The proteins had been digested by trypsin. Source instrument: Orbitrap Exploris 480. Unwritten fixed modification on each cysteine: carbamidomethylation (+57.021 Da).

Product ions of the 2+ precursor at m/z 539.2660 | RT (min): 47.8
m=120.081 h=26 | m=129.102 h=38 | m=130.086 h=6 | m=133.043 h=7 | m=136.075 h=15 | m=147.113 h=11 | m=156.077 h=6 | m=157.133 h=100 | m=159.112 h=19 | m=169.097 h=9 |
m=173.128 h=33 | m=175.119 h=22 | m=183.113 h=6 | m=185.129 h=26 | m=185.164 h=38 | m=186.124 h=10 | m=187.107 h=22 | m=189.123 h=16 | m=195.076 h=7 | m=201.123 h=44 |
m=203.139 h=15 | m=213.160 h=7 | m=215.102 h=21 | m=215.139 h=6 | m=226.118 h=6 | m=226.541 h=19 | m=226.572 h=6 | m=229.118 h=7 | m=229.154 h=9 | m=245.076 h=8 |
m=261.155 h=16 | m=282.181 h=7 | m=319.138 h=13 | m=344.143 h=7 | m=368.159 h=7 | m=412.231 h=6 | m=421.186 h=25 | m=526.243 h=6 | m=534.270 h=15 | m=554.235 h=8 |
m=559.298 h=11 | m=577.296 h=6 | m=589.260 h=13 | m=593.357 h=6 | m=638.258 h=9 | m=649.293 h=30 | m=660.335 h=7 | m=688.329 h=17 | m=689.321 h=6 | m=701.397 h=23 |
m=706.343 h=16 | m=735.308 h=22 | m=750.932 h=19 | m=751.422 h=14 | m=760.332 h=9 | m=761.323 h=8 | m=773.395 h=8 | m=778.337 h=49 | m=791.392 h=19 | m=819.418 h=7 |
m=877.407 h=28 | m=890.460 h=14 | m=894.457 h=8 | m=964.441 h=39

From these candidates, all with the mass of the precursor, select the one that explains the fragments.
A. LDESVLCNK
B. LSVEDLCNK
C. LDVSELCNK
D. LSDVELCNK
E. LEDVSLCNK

B fits best.

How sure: 0.99
Assignments:
mz,ion
778.337,y_6+
201.123,b_2+
964.441,y_8+
129.102,y_1-H2O+
173.128,a_2+
649.293,y_5+
877.407,y_7+
421.186,y_3+
261.155,y_2+
534.270,y_4+
147.113,y_1+
760.332,y_6-H2O+
133.043,Imm-C(cam)
282.181,b_3-H2O+
344.143,VED internal
130.086,y_1-NH3+
183.113,b_2-H2O+